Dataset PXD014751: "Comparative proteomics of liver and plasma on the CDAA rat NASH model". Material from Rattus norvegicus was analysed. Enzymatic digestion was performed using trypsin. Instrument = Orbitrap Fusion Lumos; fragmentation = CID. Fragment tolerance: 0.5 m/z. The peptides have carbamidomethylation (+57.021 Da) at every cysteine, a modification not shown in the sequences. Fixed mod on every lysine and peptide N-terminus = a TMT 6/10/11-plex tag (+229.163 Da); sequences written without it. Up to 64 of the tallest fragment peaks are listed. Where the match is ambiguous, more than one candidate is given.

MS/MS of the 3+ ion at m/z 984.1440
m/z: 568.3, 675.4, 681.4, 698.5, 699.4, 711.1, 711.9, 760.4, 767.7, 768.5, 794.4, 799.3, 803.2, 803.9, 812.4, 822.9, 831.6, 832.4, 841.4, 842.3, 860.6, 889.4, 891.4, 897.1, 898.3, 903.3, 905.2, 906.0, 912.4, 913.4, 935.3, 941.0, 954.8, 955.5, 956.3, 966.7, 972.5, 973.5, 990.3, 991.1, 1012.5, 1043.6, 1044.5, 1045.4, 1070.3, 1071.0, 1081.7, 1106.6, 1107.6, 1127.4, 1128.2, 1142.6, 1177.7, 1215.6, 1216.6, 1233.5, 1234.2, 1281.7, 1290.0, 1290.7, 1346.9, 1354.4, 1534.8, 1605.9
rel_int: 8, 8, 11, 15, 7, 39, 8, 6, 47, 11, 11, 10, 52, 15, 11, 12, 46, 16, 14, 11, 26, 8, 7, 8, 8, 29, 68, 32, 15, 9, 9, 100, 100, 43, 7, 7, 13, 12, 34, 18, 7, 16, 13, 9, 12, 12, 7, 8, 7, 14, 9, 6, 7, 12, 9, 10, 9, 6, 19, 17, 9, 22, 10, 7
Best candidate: MVNSVEGCAGDALAGFVACNPDLQLL - high
Mods: only the fixed ones
Monoisotopic mass: 2949.4237 Da
Precursor mass error: -4.6 ppm
Intensity explained: 54%
Backbone bonds with an ion: 15 of 25
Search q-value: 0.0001
Protein match: Triokinase/FMN cyclase (Tkfc, Q4KLZ6)
Location: 6-31
Peptide ends: one end was not made by the enzyme
Order not shown by the fragments: M1-V5, G7-C8, G10-D11, P21-D22, L23-L26
Labelled peaks:
| m/z | ion |
|---|---|
| 675.4 | b11 2+ |
| 681.4 | y6-NH3 |
| 698.5 | y6 |
| 699.4 | y6 M+1 |
| 711.1 | b12 2+ |
| 760.4 | b5 |
| 767.7 | b13 2+ |
| 803.2 | b14 2+ |
| 812.4 | y7 |
| 831.6 | b15 2+ |
| 889.4 | b6 |
| 905.2 | b16 2+ |
| 954.8 | b17 2+ |
| 955.5 | y8-NH3 |
| 972.5 | y8 |
| 990.3 | b18 2+ |
| 1043.6 | y9 |
| 1044.5 | y9 M+1 |
| 1070.3 | b19 2+ |
| 1106.6 | b8 |
| 1107.6 | b8 M+1 |
| 1127.4 | b20 2+ |
| 1142.6 | y10 |
| 1177.7 | b9 |
| 1233.5 | b22 2+ |
| 1290.0 | b23 2+ or y11 |
| 1346.9 | y12 |